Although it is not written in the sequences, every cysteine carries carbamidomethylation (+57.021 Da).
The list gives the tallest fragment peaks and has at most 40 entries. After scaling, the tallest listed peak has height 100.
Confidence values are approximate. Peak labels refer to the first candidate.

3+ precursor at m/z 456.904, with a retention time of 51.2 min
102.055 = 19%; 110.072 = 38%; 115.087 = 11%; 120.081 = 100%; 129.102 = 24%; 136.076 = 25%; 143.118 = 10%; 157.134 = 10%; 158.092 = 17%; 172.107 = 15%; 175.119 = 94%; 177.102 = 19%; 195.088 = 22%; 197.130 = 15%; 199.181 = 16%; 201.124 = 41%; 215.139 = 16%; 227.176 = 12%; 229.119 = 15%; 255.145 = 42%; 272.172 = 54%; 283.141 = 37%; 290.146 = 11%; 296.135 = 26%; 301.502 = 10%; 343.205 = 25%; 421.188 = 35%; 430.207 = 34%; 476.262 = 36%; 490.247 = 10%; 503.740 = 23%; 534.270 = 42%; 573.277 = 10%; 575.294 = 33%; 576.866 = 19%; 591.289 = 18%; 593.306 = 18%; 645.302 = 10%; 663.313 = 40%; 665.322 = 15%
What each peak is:
y1 175.119
y4 534.270
y5 663.313
immonium H 110.072
y3 421.188
b6-18 575.294
b3 296.135
b2 195.088
immonium E 102.055
b6 593.306
y1-17 158.092
y2 290.146
y5-18 645.302
Putative peptide: GHTPSLLEIMDR
P(correct): 0.99
Other candidates: none in contention
Modified residues: none | Calculated monoisotopic mass: 1367.6867 Da | Cleavages seen: 8 of 11 | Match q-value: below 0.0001 | From protein: FAD-binding protein (OGH68_13270, A0ABY6I5T8) | Residues: 243-254 | Residues the ladder does not order: G1-H2, P4-L6

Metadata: The sample was taken from Streptomyces peucetius subsp. caesius. The digestion used trypsin. Recorded with HCD fragmentation (instrument: Q Exactive HF).